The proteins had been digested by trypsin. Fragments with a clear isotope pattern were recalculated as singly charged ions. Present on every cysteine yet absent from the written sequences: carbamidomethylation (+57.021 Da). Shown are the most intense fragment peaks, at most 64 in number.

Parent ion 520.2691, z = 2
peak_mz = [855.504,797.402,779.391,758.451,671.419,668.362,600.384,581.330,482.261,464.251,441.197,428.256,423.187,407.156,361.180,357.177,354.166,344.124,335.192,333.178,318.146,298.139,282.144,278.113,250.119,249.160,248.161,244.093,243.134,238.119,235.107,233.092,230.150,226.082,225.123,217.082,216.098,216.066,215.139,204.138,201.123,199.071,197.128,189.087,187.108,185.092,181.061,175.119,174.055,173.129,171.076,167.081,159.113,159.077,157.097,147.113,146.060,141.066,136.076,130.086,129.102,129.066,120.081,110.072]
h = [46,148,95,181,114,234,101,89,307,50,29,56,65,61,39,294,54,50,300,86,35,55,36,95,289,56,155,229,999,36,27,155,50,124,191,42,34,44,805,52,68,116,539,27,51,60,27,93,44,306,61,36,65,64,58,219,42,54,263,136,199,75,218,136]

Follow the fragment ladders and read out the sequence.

Neutral precursor mass: 1038.524 Da, from m/z 520.2691 at charge 2+.

We read the y series from the C-terminus, starting from water plus a proton (19.018):
y1 147.113: +128.095 = K
y2 248.161: +101.048 = T
y3 335.192: +87.031 = S
y4 482.261: +147.069 = F
y5 581.330: +99.069 = V
y6 668.362: +87.032 = S
y7 797.402: +129.040 = E
Remainder from the last y ion to MH+: 242.13 = a gap consistent with E + L/I, or K + N

So far the sequence reads [242.13]ESVFSTK, with masses in place of the unread parts.

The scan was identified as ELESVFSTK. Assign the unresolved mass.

Gap 242.13 -> EL (242.127)
Total: 1038.523 Da calculated, 1038.524 Da from the precursor.

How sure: secure
Peak assignments: 147.113 [y1], 248.161 [y2], 335.192 [y3], 482.261 [y4], 581.330 [y5], 668.362 [y6], 797.402 [y7], 243.134 [b2], 129.102 [y1-18], 130.086 [y1-17], 230.150 [y2-18], 464.251 [y4-18], 779.391 [y7-18], 225.123 [b2-18], 354.166 [b3-18], 441.197 [b4-18], 215.139 [a2], 159.113 [SV-28 internal], 171.076 [ST-18 internal], 187.108 [SV internal], 189.087 [ST internal], 199.071 [ES-18 internal], 217.082 [ES internal], 235.107 [FS internal], 120.081 [Imm-F]